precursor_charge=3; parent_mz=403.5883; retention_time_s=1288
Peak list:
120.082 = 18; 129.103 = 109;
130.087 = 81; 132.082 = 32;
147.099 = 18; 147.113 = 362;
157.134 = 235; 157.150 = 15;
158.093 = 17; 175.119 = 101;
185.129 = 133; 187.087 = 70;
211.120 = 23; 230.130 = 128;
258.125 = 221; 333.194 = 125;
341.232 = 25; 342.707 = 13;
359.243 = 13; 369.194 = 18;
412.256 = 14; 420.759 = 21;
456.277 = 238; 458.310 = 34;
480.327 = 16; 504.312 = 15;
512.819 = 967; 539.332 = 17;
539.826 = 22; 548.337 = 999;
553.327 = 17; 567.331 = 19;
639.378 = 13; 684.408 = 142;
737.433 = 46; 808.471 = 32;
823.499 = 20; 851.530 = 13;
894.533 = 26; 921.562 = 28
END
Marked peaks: 175.119 [y1]; 359.243 [y3]; 458.310 [y4]; 684.408 [y6]; 342.707 [y6++]; 420.759 [y7++]; 456.277 [y8++]; 512.819 [y9++]; 548.337 [y10++]; 185.129 [b2]; 921.562 [b9]; 158.093 [y1-NH3]; 341.232 [y3-H2O]; 539.332 [y10-H2O++]; 539.826 [y10-NH3++]; 157.134 [a2]
Putative IDs:
* LALARPEVAIR [near certain]
Chemical formula: C54H97N17O14; Error: +2.5 ppm; Backbone bonds with an ion: 9 of 10

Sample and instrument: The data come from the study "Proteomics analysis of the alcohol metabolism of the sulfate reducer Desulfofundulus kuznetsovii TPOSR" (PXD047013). Taxonomy: Desulfofundulus sp. TPOSR. Protein cleavage by trypsin. The instrument in this experiment was Orbitrap Exploris 480; ions were fragmented by HCD.